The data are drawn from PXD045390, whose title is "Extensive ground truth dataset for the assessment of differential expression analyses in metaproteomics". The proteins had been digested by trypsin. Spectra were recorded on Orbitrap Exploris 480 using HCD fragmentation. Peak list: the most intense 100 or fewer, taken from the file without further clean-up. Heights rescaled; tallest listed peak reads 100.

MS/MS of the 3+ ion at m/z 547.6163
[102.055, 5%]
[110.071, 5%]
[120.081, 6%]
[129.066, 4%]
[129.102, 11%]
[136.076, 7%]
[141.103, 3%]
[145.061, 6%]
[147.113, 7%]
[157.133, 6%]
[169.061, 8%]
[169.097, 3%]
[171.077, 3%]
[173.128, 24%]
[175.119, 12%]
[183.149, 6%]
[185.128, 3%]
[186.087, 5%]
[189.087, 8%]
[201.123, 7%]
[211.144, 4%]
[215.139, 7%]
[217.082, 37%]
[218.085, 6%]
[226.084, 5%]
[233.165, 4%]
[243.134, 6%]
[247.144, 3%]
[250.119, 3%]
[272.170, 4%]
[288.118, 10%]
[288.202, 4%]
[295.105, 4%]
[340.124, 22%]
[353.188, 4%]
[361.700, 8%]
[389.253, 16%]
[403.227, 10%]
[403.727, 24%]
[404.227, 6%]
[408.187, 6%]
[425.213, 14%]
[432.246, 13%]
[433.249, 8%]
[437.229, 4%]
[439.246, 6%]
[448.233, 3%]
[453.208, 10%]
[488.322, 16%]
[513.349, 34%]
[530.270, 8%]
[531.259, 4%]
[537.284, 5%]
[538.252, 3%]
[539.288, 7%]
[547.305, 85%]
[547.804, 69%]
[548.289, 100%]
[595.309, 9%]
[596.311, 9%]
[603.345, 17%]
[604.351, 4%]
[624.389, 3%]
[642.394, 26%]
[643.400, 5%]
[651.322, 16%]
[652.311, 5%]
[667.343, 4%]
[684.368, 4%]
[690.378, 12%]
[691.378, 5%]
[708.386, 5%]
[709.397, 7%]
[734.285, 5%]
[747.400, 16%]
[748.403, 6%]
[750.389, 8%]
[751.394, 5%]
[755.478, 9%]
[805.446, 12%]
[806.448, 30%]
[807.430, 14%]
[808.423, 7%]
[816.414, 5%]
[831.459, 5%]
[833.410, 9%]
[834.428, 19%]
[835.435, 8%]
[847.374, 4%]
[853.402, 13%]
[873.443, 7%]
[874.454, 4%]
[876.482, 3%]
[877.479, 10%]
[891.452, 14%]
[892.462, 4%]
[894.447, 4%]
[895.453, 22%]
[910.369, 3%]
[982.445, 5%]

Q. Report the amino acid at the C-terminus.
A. Arginine, symbol R.

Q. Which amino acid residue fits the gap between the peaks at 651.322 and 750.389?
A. The gap amounts to 99.067; the matching residue is valine (V) at residue mass 99.068.

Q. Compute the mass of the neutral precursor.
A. 1639.827 Da, where the mass equals 3 times (m/z − 1.00728).

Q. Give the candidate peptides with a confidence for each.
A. GQTHINVGSGSDVTIR (confidence 99%)

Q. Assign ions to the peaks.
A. 110.07 -> immonium H, 169.06 -> b2-NH3, 175.12 -> y1, 186.09 -> b2, 288.20 -> y2, 389.25 -> y3, 437.23 -> y9-H2O++, 488.32 -> y4, 603.35 -> y5, 604.35 -> y5 isotope, 651.32 -> b6, 690.38 -> y6, 691.38 -> y6 isotope, 747.40 -> y7, 748.40 -> y7 isotope, 750.39 -> b7, 751.39 -> b7 isotope, 816.41 -> y8-H2O, 834.43 -> y8, 835.44 -> y8 isotope, 873.44 -> y9-H2O, 874.45 -> y9-H2O isotope, 891.45 -> y9, 892.46 -> y9 isotope, 894.45 -> b9
Probable co-eluting peptide: TDAPIYPSTK [z=2] - 147.11 -> y1, 217.08 -> b2, 288.12 -> b3, 432.25 -> y4, 595.31 -> y5, 805.45 -> y7, 876.48 -> y8